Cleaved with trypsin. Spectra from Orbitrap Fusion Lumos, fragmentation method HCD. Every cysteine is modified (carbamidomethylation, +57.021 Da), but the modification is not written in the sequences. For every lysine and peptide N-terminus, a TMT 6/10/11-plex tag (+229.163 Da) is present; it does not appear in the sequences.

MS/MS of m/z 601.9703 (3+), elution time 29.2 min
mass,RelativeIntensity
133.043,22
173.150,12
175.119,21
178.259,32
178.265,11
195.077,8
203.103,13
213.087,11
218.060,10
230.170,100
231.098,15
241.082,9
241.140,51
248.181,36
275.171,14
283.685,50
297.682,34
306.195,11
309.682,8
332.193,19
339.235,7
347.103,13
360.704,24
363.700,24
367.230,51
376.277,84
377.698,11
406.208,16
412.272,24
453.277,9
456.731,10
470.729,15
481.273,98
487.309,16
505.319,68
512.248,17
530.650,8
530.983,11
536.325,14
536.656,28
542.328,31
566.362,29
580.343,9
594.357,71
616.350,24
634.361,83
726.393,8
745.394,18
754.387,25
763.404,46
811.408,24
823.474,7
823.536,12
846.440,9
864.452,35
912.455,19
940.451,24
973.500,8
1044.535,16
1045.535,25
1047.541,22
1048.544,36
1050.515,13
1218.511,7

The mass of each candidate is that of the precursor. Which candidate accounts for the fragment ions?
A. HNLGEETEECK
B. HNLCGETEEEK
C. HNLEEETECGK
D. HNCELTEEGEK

HNLCGETEEEK, option B.

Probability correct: 99%
Fragment ions:
m/z 133.043: immonium C(cam)
m/z 203.103: int. ET-CO
m/z 213.087: int. ET-H2O
m/z 218.060: int. CG
m/z 230.170: tag ion
m/z 231.098: int. ET
m/z 241.140: b2++
m/z 297.682: b3++
m/z 339.235: a1
m/z 347.103: int. CGE
m/z 367.230: b1
m/z 376.277: y1
m/z 377.698: b4++
m/z 406.208: b5++
m/z 453.277: a2
m/z 470.729: b6++
m/z 481.273: b2
m/z 487.309: y2-H2O
m/z 505.319: y2
m/z 512.248: b7-H2O++
m/z 566.362: a3
m/z 594.357: b3
m/z 616.350: y3-H2O
m/z 634.361: y3
m/z 726.393: a4
m/z 745.394: y4-H2O
m/z 754.387: b4
m/z 763.404: y4
m/z 811.408: b5
m/z 846.440: y5-H2O
m/z 864.452: y5
m/z 912.455: a6
m/z 940.451: b6
m/z 1050.515: y7